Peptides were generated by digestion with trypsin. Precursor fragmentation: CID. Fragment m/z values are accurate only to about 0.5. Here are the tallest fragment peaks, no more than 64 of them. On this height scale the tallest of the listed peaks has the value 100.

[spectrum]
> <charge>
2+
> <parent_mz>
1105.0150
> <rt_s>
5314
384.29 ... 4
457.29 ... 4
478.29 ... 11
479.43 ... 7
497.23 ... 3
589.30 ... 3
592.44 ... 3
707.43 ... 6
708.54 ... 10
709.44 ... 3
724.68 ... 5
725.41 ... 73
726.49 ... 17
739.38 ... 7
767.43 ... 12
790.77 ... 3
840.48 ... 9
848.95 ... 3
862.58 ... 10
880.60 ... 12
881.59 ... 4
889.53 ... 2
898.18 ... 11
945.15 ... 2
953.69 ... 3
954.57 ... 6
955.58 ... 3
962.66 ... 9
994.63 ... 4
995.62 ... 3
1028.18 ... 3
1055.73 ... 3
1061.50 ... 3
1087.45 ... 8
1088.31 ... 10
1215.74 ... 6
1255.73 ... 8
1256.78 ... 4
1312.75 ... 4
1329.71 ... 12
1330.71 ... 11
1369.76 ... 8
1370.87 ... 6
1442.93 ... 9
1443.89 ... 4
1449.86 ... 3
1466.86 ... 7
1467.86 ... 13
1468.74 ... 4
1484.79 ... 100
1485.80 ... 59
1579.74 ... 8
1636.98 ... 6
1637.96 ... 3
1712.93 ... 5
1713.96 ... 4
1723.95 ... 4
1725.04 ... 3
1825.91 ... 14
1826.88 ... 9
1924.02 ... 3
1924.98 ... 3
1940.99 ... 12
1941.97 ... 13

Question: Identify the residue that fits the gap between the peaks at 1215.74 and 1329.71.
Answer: gap=113.97; residue=asparagine (N); residue mass=114.04

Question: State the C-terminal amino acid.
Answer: Lysine, K.

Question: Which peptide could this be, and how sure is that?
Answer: VWEASGHLNNFNDPMIDNK[Label:13C(6)15N(2)], 0.99

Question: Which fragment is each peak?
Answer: y(3) at 384.29, y(6)-H2O at 707.43, y(6)-NH3 at 708.54, y(6)-NH3 M+1 at 709.44, y(6) at 725.41, y(6) M+1 at 726.49, a(7) at 739.38, b(7) at 767.43, y(7) at 840.48, b(8)-H2O or y(15)++ at 862.58, b(8) at 880.60, b(8) M+1 at 881.59, y(16)++ at 898.18, y(17)-H2O++ at 953.69, y(8) at 954.57, y(8) M+1 at 955.58, y(17)++ at 962.66, b(9) at 994.63, y(18)++ at 1055.73, y(10) at 1215.74, b(11) at 1255.73, b(11) M+1 at 1256.78, y(11)-NH3 at 1312.75, y(11) at 1329.71, y(11) M+1 at 1330.71, b(12) at 1369.76, b(12) M+1 at 1370.87, y(12) at 1442.93, y(12) M+1 at 1443.89, b(13)-H2O at 1466.86, b(13)-NH3 at 1467.86, b(13)-NH3 M+1 at 1468.74, b(13) at 1484.79, b(13) M+1 at 1485.80, y(13) at 1579.74, y(14) at 1636.98, y(14) M+1 at 1637.96, b(15) at 1712.93, b(15) M+1 at 1713.96, y(15) at 1723.95, y(15) M+1 at 1725.04, b(16) at 1825.91, b(16) M+1 at 1826.88, b(17) at 1940.99, b(17) M+1 at 1941.97

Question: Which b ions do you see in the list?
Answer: b7, b8, b9, b11, b12, b13, b15, b16 and b17.

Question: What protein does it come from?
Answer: Glycine--tRNA ligase (glyQS, A6QHA8), residues 73 to 91.

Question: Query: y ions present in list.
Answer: y3, y6, y7, y8, y10, y11, y12, y13, y14, y15, y16, y17 and y18.